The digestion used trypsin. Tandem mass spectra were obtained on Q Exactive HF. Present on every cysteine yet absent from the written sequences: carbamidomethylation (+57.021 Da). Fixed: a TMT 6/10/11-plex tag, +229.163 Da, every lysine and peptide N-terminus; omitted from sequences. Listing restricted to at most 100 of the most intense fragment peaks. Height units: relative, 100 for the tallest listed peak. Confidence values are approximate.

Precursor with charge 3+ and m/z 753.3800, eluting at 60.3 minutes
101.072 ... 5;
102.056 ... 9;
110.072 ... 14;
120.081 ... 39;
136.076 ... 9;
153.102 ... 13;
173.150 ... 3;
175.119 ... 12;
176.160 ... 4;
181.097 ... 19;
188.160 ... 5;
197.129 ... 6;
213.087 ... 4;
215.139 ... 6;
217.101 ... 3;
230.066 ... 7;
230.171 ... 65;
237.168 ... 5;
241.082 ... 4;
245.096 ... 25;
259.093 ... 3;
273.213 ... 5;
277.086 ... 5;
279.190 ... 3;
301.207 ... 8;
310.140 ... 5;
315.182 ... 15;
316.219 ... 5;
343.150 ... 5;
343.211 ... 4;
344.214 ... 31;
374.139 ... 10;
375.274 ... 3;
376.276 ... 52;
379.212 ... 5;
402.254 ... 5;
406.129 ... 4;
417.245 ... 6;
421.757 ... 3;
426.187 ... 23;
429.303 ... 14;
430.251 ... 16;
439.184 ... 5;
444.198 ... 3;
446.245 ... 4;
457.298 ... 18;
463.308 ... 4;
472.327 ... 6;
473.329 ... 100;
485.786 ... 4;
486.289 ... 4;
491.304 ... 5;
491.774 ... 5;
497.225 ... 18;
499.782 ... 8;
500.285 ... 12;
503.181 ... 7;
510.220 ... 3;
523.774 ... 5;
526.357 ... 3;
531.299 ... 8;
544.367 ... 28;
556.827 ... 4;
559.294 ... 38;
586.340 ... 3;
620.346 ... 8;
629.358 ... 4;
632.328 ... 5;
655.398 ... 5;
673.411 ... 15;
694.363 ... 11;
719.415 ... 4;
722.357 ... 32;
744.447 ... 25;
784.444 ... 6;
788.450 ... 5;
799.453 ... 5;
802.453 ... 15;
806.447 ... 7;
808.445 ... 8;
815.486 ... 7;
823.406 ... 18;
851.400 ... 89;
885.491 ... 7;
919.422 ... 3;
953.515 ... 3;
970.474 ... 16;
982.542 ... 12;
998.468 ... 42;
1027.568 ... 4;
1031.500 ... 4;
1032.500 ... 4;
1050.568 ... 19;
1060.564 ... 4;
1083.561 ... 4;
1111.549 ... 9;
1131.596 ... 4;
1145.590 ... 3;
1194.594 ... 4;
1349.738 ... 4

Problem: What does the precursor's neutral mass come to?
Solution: That works out to 2257.118 Da: (m/z − 1.00728) × 3.

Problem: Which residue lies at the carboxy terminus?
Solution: Lysine [K].

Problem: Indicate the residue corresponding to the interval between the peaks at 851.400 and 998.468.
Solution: That is a gap of 147.068, so it matches phenylalanine (F) (residue mass 147.068).

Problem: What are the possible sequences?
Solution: AEEYEFLTPM(ox)EEAPK (confidence 90%)

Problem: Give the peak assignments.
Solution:
m/z 376.28: y1
m/z 473.33: y2
m/z 237.17: y2^2
m/z 544.37: y3
m/z 673.41: y4
m/z 802.45: y5
m/z 523.77: y7^2
m/z 301.21: b1
m/z 430.25: b2
m/z 559.29: b3
m/z 722.36: b4
m/z 851.40: b5
m/z 998.47: b6
m/z 1111.55: b7
m/z 526.36: y3-18
m/z 655.40: y4-18
m/z 784.44: y5-18
m/z 885.49: y6-64
m/z 982.54: y7-64
m/z 491.77: y7-64^2
m/z 970.47: y14-18^2
m/z 1194.59: b8-18
m/z 273.21: a1
m/z 402.25: a2
m/z 531.30: a3
m/z 694.36: a4
m/z 823.41: a5
m/z 1083.56: a7
m/z 197.13: LT-18 internal
m/z 215.14: LT internal
m/z 217.10: PM(ox)-28 internal
m/z 241.08: EE-18 internal
m/z 245.10: PM(ox) internal
m/z 259.09: EE internal
m/z 277.09: M(ox)E internal
m/z 374.14: PM(ox)E internal
m/z 406.13: M(ox)EE internal
m/z 503.18: PM(ox)EE internal
m/z 102.06: immonium E
m/z 120.08: immonium F
m/z 136.08: immonium Y
m/z 230.17: cleaved tag

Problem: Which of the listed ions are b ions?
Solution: b1, b2, b3, b4, b5, b6 and b7.

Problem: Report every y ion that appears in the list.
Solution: y1, y2, y3, y4, y5 and y7.

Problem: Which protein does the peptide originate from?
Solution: Rho GDP-dissociation inhibitor 1 (Arhgdia, Q99PT1), residues 153 to 167.

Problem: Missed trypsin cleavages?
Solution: No missed sites.